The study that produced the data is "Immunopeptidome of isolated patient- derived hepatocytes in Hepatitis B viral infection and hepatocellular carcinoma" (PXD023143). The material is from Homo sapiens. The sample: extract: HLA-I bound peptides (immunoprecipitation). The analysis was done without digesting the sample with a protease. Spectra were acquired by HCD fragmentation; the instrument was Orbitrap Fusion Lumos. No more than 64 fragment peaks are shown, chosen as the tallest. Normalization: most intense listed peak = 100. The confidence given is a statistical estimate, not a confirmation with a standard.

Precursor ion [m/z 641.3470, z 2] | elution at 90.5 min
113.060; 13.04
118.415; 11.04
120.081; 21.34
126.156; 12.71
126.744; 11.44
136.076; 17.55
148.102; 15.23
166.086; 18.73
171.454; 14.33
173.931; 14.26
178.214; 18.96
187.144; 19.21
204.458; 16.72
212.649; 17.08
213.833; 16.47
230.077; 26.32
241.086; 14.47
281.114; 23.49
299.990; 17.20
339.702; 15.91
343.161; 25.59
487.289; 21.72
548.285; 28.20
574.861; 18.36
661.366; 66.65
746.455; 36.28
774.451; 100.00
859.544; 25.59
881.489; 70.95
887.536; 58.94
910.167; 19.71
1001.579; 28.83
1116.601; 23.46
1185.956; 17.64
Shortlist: {"RYLDLILNDF": "almost certain, 99%"}
Taxon: Homo sapiens
Measured neutral mass: 1280.679 Da
Residues the ladder does not order: R1-D4
Peaks accounted for: 166.086: y1, 281.114: y2, 548.285: b4, 661.366: b5, 774.451: b6, 887.536: b7, 1001.579: b8, 1116.601: b9, 746.455: a6, 859.544: a7, 230.077: internal-ND, 343.161: internal-LND, 120.081: imm(F), 136.076: imm(Y)